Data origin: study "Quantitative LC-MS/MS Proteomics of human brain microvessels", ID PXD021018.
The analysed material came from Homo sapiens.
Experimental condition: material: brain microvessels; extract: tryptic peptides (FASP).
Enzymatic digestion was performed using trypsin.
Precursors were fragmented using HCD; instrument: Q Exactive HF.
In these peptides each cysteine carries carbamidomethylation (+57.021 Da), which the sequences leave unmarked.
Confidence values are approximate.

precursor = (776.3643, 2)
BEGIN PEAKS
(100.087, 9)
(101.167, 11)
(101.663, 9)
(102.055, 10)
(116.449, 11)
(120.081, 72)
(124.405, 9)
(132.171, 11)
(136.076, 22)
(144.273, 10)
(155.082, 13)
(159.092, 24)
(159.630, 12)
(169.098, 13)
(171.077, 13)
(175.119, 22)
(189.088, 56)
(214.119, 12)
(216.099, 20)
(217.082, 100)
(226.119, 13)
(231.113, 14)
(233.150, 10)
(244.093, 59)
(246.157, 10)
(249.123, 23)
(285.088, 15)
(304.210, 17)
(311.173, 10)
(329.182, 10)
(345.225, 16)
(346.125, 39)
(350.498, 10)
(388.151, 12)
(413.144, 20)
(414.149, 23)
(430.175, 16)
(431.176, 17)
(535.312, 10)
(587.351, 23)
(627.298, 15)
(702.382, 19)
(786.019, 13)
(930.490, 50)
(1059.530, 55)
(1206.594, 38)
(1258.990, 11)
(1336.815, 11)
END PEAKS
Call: SEEFEDLDEIVAR (99%)
PTMs: none
Matched intensity: 49%
Bonds covered: 9 of 12
Cleavage: one end was not made by the enzyme
Order not shown by the fragments: S1-E2, D6-L7, E9-I10
Labelled peaks: immonium E at 102.06 | immonium F at 120.08 | y1 at 175.12 | a2 at 189.09 | b2 at 217.08 | y2 at 246.16 | y3 at 345.23 | b3 at 346.13 | y5 at 587.35 | y6 at 702.38 | y8 at 930.49 | y9 at 1059.53 | y10 at 1206.59